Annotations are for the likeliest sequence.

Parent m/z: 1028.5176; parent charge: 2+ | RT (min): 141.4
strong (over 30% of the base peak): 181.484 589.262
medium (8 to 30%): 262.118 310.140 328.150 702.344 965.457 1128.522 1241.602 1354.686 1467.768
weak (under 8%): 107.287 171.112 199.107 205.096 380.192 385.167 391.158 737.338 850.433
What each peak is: 205.096 [y(1)], 262.118 [y(2)], 391.158 [y(3)], 589.262 [y(5)], 702.344 [y(6)], 380.192 [b(3)], 737.338 [b(6)], 850.433 [b(7)], 965.457 [b(8)], 1128.522 [b(9)], 1241.602 [b(10)], 1354.686 [b(11)], 1467.768 [b(12)], 171.112 [internal-PT-CO], 199.107 [internal-PT], 310.140 [internal-PTE-H2O], 328.150 [internal-PTE]
Potential peptides:
  EHLIDELDYILLPTEGW | confident
PTMs: none; Elemental formula: C96H142N20O30; Theoretical neutral mass: 2055.0201 Da; Precursor error: +0.3 ppm; Matched intensity: 69%; Bonds covered: 11 of 16; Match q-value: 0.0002; From protein: Ubiquitin carboxyl-terminal hydrolase 15 (USP15, Q9Y4E8); Position in protein: 81-97; Taxon: Homo sapiens; Observed mass: 2055.021 Da; Cleavage: one end was not made by the enzyme; Stretches of unproven order: E1-L3, I4-E6, P13-T14

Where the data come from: The sample was obtained from Homo sapiens. Conditions of this sample: strain: HEK293T; material: cells; genotype: overexpression of FLAG-tagged LARS; extract: anti-FLAG affinity purification, in-gel digest of LARS band. Digestion: trypsin. Instrument = Orbitrap Eclipse.